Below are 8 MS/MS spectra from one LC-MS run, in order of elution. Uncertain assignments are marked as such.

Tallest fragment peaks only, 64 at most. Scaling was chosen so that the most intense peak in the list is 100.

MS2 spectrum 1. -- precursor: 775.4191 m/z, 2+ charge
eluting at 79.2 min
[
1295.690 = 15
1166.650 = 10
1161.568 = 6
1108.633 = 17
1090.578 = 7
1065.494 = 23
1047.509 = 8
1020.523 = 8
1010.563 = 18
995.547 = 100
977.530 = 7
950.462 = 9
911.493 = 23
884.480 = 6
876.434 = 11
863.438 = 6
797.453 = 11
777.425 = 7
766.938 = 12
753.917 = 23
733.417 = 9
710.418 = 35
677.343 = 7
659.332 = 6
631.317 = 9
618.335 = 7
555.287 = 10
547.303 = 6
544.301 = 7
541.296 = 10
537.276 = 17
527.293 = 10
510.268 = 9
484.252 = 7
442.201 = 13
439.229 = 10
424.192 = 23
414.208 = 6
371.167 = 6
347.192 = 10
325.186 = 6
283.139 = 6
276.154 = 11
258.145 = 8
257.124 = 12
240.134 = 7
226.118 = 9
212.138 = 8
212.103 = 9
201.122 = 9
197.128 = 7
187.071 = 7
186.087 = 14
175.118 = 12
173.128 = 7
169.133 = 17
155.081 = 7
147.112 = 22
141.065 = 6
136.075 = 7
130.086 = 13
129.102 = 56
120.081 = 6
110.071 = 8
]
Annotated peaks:
| m/z | ion |
|---|---|
| 147.112 | y1 |
| 710.418 | y8 |
| 797.453 | y9 |
| 995.547 | y11 |
| 1108.633 | y12 |
| 186.087 | b3 |
| 257.124 | b4 |
| 371.167 | b6 |
| 442.201 | b7 |
| 555.287 | b8 |
| 129.102 | y1-H2O |
| 130.086 | y1-NH3 |
| 201.122 | y2-NH3 |
| 258.145 | y3-NH3 |
| 977.530 | y11-H2O |
| 424.192 | b7-H2O |
| 537.276 | b8-H2O |
| 414.208 | a7 |
| 527.293 | a8 |
| 226.118 | int. GPA |
Rank 1: GGAAGGALPTSPGPALGAK, 90%
Source protein: Phosphoinositide phospholipase C (PLCL2, A0A5K1V2K1)
Location: 7-25

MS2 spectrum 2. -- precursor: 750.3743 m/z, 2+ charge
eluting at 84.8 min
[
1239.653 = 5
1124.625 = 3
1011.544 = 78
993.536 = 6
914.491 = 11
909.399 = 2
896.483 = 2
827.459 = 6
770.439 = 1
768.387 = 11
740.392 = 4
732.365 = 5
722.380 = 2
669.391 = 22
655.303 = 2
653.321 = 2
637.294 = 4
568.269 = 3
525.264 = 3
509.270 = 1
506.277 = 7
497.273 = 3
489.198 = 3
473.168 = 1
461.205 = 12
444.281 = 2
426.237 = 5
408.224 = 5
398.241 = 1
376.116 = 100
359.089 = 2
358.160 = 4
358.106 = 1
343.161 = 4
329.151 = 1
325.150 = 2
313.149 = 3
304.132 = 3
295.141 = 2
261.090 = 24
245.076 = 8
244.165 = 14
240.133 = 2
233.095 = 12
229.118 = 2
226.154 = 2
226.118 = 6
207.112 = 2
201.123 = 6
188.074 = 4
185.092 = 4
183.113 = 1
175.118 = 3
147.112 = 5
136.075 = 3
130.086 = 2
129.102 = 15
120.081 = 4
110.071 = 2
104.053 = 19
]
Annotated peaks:
| m/z | ion |
|---|---|
| 147.112 | y1 |
| 244.165 | y2 |
| 444.281 | y4 |
| 669.391 | y6 |
| 770.439 | y7 |
| 827.459 | y8 |
| 914.491 | y9 |
| 1011.544 | y10 |
| 506.277 | y10++ |
| 1124.625 | y11 |
| 1239.653 | y12 |
| 261.090 | b2 |
| 376.116 | b3 |
| 489.198 | b4 |
| 129.102 | y1-H2O |
| 130.086 | y1-NH3 |
| 226.154 | y2-H2O |
| 896.483 | y9-H2O |
| 993.536 | y10-H2O |
| 497.273 | y10-H2O++ |
| 358.106 | b3-H2O |
| 233.095 | a2 |
| 461.205 | a4 |
| 183.113 | int. SL-H2O |
| 185.092 | int. PS |
| 201.123 | int. SL |
| 226.118 | int. PQ |
| 229.118 | int. DL |
| 245.076 | int. ED |
| 295.141 | int. PQS-H2O |
| 313.149 | int. PQS |
| 343.161 | int. PSGT |
| 358.160 | int. EDL |
| 426.237 | int. PQSL |
| 568.269 | int. PSGTPQ |
| 104.053 | imm M |
Rank 1: MEDLPSGTPQSLPK, 99%

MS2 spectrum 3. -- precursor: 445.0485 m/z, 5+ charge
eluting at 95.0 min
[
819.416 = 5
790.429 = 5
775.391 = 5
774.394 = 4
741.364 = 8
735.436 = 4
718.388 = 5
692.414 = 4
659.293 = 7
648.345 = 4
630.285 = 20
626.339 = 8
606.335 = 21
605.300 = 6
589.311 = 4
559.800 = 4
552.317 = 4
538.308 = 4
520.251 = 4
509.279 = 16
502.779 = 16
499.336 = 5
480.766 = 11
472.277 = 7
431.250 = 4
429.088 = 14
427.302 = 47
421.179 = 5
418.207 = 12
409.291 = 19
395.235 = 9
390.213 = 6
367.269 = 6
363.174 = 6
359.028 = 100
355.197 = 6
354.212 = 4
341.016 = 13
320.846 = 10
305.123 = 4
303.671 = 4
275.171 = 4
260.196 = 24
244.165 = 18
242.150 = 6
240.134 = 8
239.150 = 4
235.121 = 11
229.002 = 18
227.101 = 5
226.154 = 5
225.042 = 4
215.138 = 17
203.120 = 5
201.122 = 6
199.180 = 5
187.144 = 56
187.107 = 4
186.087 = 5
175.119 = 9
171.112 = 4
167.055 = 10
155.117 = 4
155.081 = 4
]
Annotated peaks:
| m/z | ion |
|---|---|
| 244.165 | y2 |
| 509.279 | y4 |
| 606.335 | y5 |
| 303.671 | y5++ |
| 480.766 | y8++ |
| 320.846 | y8+++ |
| 559.800 | y10++ |
| 819.416 | y15++ |
| 589.311 | y16+++ |
| 215.138 | b2 |
| 502.779 | b9++ |
| 552.317 | b10++ |
| 226.154 | y2-H2O |
| 354.212 | y3-H2O |
| 355.197 | y3-NH3 |
| 187.144 | a2 |
| 363.174 | int. PHQ |
| 421.179 | int. PHAD |
| 520.251 | int. PHADV |
Rank 1: TLLQKPHADVTGPEKPHQPK, 90%

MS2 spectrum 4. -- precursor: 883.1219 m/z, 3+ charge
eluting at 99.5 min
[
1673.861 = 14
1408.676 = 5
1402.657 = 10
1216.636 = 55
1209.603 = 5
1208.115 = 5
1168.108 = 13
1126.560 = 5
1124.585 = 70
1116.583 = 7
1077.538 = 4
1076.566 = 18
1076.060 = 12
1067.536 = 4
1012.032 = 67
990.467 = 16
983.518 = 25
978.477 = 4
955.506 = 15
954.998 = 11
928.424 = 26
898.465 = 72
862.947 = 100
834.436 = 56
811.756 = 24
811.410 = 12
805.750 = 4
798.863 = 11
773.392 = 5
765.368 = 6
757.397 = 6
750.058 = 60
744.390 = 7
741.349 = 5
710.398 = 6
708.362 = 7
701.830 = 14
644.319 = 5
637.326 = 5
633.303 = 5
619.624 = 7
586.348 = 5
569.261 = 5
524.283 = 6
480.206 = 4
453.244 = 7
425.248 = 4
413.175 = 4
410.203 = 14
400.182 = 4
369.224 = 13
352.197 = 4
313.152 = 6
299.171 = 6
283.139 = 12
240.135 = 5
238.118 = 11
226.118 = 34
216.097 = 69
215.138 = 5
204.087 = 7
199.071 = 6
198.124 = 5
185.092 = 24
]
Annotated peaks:
| m/z | ion |
|---|---|
| 369.224 | y3 |
| 710.398 | y6 |
| 757.397 | y14++ |
| 834.436 | y16++ |
| 862.947 | y17++ |
| 898.465 | y18++ |
| 954.998 | y19++ |
| 983.518 | y20++ |
| 1012.032 | y21++ |
| 1076.060 | y22++ |
| 1124.585 | y23++ |
| 1168.108 | y24++ |
| 1216.636 | y25++ |
| 216.097 | b2 |
| 313.152 | b3 |
| 400.182 | b4 |
| 1077.538 | b12 |
| 352.197 | y3-NH3 |
| 425.248 | y7-NH3++ |
| 1067.536 | y22-NH3++ |
| 1208.115 | y25-NH3++ |
| 199.071 | b2-NH3 |
| 480.206 | b5-NH3 |
| 185.092 | int. PS |
| 198.124 | int. QP-CO |
| 226.118 | int. QP |
| 283.139 | int. PQG |
| 299.171 | int. GGLA |
| 410.203 | int. QPSP |
| 453.244 | int. PQGGL |
| 524.283 | int. PQGGLA |
| 955.506 | y19++ 13C |
| 1076.566 | y22++ 13C |
Rank 1: SQPSPQGGLAGPGPAGYSTARPMIPPR, 99%

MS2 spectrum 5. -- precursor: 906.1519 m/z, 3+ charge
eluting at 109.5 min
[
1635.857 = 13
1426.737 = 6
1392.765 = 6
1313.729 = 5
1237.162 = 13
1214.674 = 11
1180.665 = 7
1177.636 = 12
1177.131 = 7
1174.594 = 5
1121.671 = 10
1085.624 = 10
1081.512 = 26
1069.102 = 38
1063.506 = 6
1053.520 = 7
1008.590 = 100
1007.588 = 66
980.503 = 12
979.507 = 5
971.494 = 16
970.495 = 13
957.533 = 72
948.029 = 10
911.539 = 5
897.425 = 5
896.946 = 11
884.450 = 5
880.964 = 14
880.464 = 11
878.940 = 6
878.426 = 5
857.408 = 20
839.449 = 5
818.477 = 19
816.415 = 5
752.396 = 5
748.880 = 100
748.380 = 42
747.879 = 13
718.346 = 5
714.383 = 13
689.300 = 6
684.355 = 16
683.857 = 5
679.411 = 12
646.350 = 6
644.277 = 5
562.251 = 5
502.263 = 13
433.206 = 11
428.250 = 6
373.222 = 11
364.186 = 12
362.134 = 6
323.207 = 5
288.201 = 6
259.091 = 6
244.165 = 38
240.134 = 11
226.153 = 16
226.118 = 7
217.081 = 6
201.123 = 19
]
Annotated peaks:
| m/z | ion |
|---|---|
| 244.165 | y2 |
| 957.533 | y9 |
| 1085.624 | y10 |
| 1214.674 | y11 |
| 1313.729 | y12 |
| 818.477 | y15++ |
| 1069.102 | y19++ |
| 1177.131 | y21++ |
| 839.449 | y22+++ |
| 201.123 | b2 |
| 364.186 | b3 |
| 1081.512 | b9 |
| 816.415 | b14++ |
| 880.464 | b15++ |
| 1237.162 | b22++ |
| 226.153 | y2-H2O |
| 433.206 | b4-H2O |
| 562.251 | b5-H2O |
| 1063.506 | b9-H2O |
| 1053.520 | a9 |
| 323.207 | int. PPK |
| 373.222 | int. PFK |
| 502.263 | int. EPFK |
| 679.411 | int. PPKVEK |
| 880.964 | b15++ 13C |
| 1177.636 | y21++ 13C |
Rank 1: SLYSEPFKEPPKVEKPSVQSSKPK, 90%
Source protein: Microtubule associated protein 6 (MAP6, A0A5F8AFI8)
Location: 363-386

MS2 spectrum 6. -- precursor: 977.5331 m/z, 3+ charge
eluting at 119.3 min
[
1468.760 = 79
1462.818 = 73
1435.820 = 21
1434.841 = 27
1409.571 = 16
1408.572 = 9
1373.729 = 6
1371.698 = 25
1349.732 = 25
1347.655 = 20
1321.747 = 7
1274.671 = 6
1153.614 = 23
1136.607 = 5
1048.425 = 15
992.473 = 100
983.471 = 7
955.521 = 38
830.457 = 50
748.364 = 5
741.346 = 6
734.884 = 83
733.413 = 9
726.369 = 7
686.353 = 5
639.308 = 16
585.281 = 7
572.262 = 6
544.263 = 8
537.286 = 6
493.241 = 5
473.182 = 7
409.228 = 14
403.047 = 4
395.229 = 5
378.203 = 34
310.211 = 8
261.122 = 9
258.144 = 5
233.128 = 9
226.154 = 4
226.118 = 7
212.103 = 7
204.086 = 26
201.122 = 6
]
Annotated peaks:
| m/z | ion |
|---|---|
| 409.228 | y3 |
| 537.286 | y5 |
| 733.413 | y7 |
| 830.457 | y8 |
| 1274.671 | y12 |
| 1371.698 | y13 |
| 686.353 | y13++ |
| 1468.760 | y14 |
| 734.884 | y14++ |
| 955.521 | b9 |
| 1153.614 | b11 |
| 1349.732 | b13 |
| 1462.818 | b14 |
| 726.369 | y14-NH3++ |
| 1321.747 | a13 |
| 201.122 | int. SL |
| 226.118 | int. QP |
| 258.144 | int. GSL |
| 310.211 | int. PVL |
| 395.229 | int. PTPV |
| 639.308 | int. PPTSQQ |
Rank 1: RLLEGSLGEPTPVLPPTSQQPPVGAPHR, 90%
Source protein: Bassoon presynaptic cytomatrix protein (BSN, F7G7A7)
Location: 298-325

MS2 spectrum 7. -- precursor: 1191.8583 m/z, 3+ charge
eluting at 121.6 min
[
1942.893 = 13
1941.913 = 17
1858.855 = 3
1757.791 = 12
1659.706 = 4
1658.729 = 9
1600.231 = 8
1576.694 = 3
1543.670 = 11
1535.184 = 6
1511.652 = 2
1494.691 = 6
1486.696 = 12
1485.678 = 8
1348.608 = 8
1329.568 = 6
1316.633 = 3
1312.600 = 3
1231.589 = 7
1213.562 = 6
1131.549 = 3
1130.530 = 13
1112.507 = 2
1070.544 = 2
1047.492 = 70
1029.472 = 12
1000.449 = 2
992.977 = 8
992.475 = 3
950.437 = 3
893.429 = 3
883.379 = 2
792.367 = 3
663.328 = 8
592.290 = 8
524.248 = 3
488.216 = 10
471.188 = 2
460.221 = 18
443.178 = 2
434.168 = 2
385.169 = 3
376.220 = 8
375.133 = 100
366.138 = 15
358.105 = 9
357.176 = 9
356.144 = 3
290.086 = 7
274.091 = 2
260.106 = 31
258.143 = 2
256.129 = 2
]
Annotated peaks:
| m/z | ion |
|---|---|
| 376.220 | y3 |
| 592.290 | y5 |
| 663.328 | y6 |
| 792.367 | y7 |
| 893.429 | y8 |
| 950.437 | y9 |
| 1047.492 | y10 |
| 524.248 | y10++ |
| 1329.568 | y12 |
| 1543.670 | y26++ |
| 1600.231 | y27++ |
| 260.106 | b2 |
| 375.133 | b3 |
| 488.216 | b4 |
| 258.143 | y2-NH3 |
| 1029.472 | y10-H2O |
| 1130.530 | y11-H3PO4 |
| 1231.589 | y12-H3PO4 |
| 1494.691 | y26-H3PO4++ |
| 358.105 | b3-NH3 |
| 471.188 | b4-NH3 |
| 1112.507 | b10-H2O |
| 460.221 | a4 |
| 256.129 | int. PGT |
| 356.144 | int. PEE |
| 357.176 | int. QDL |
| 385.169 | int. PGTE |
| 443.178 | int. PEES |
Rank 1: MQDLPEESSLEYRQEYFVTT(+79.97)PGTEASETQK, 85%

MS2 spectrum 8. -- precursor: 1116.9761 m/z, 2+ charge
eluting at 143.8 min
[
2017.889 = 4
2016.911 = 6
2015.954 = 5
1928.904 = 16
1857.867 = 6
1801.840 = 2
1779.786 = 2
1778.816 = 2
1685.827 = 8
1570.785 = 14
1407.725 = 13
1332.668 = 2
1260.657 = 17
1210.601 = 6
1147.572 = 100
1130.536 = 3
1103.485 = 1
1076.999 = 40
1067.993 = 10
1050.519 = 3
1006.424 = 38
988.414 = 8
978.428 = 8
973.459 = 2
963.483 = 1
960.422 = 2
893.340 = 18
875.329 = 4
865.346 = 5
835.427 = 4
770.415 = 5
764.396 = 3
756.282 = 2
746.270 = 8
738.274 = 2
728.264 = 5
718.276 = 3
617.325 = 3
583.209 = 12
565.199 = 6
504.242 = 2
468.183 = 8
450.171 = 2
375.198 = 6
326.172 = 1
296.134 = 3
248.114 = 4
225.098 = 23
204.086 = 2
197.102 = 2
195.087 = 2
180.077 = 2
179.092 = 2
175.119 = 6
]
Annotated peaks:
| m/z | ion |
|---|---|
| 175.119 | y1 |
| 375.198 | y3 |
| 504.242 | y4 |
| 617.325 | y5 |
| 764.396 | y6 |
| 835.427 | y7 |
| 963.483 | y8 |
| 1050.519 | y9 |
| 1147.572 | y10 |
| 1260.657 | y11 |
| 1407.725 | y12 |
| 1570.785 | y13 |
| 1685.827 | y14 |
| 1857.867 | y16 |
| 1928.904 | y17 |
| 1130.536 | y10-NH3 |
| 450.171 | b5-H3PO4 |
| 565.199 | b6-H3PO4 |
| 728.264 | b7-H3PO4 |
| 875.329 | b8-H3PO4 |
| 988.414 | b9-H3PO4 |
| 1067.993 | prec-H3PO4++ |
Rank 1: HS(+79.97)AGDDYFIPSQAFLEAER, 80% or HSAGDDYFIPS(+79.97)QAFLEAER, 10%
The fragments leave the site open.

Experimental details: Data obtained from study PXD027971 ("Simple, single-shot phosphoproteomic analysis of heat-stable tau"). Organisms in this study: Macaca mulatta and Rattus norvegicus. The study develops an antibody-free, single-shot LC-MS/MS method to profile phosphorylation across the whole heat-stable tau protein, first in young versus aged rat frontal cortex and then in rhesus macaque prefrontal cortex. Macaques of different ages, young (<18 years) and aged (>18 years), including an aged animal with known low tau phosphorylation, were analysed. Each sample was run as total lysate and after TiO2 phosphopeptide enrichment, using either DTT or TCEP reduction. Sample details: material: dorsolateral prefrontal cortex; time: 25.3 years of age; age group: aged; extract: heat-stable fraction, total lysate (unenriched). Digestion of the proteins employed trypsin. The peptides were measured on Q Exactive.